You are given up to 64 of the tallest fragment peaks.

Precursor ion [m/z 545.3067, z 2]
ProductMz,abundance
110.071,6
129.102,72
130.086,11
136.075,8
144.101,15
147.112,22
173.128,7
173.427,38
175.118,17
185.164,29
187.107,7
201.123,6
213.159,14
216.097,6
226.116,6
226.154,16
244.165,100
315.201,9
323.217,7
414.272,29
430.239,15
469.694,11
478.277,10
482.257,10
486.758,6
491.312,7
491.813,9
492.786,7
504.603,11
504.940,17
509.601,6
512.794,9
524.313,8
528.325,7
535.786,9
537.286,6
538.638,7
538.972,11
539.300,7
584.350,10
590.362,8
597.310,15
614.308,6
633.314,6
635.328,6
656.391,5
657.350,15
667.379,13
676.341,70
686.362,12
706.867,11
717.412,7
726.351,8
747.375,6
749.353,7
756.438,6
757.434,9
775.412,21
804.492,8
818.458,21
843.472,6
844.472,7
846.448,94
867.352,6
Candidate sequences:
#1 RLYAGDVAPK 99%
Elemental formula: C49H80N14O14 | Monoisotopic mass: 1088.5978 Da | Explained intensity: 48% | Bonds covered: 5 of 9 | Taxon: Enterocloster hominis
Matched peaks: y1 +K (147.112), y2 +P (244.165), y3 +A (315.201), y4 +V (414.272), y7 +AGD (657.350), b6 (676.341), b7 +V (775.412), b8 +A (846.448), y1-H2O (129.102), y1-NH3 (130.086), y2-H2O (226.154), imm Y (136.075)

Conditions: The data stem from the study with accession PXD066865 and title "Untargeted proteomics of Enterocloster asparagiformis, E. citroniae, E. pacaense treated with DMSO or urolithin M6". Study of urolithin metabolism by gut Enterocloster species. Cultures of E. asparagiformis, E. citroniae and E. pacaense were treated with urolithin M6 or DMSO vehicle, and untargeted proteomics was used to find proteins induced by the urolithin, leading to a 10-hydroxy urolithin dehydroxylase operon (uxd). Proteolytic enzyme: trypsin. The instrument in this experiment was Orbitrap Fusion.